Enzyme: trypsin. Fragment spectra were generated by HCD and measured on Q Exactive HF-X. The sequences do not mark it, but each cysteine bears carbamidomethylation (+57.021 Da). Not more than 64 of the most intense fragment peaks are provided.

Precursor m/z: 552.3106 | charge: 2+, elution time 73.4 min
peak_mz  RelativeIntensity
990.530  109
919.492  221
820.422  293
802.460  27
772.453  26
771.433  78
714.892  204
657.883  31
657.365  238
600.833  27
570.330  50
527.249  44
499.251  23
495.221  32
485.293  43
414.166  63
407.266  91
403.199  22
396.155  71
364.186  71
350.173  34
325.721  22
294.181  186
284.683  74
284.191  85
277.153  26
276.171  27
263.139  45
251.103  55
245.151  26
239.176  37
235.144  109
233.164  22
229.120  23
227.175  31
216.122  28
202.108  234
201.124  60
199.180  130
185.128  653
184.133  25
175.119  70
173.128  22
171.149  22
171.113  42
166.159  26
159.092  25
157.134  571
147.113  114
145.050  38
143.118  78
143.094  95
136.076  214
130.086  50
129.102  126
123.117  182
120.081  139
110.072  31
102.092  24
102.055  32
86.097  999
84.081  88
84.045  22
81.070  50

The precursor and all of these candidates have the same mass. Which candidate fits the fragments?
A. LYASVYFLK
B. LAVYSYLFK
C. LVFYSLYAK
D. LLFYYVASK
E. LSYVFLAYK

The answer is B. How many b and y ions match? 5 for A, 9 for B, 2 for C, 3 for D and 4 for E.

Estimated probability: 99%
Matched peaks: 147.113 -> y1, 294.181 -> y2, 407.266 -> y3, 570.330 -> y4, 657.365 -> y5, 820.422 -> y6, 919.492 -> y7, 990.530 -> y8, 185.128 -> b2, 129.102 -> y1-H2O, 130.086 -> y1-NH3, 276.171 -> y2-H2O, 277.153 -> y2-NH3, 157.134 -> a2, 143.118 -> internal-AV-CO, 171.113 -> internal-AV, 235.144 -> internal-VY-CO, 251.103 -> internal-YS, 263.139 -> internal-VY, 350.173 -> internal-VYS, 364.186 -> internal-SYL, 396.155 -> internal-YSY-H2O, 414.166 -> internal-YSY, 527.249 -> internal-YSYL, 84.081 -> immonium K-NH3, 86.097 -> immonium L/I, 120.081 -> immonium F, 136.076 -> immonium Y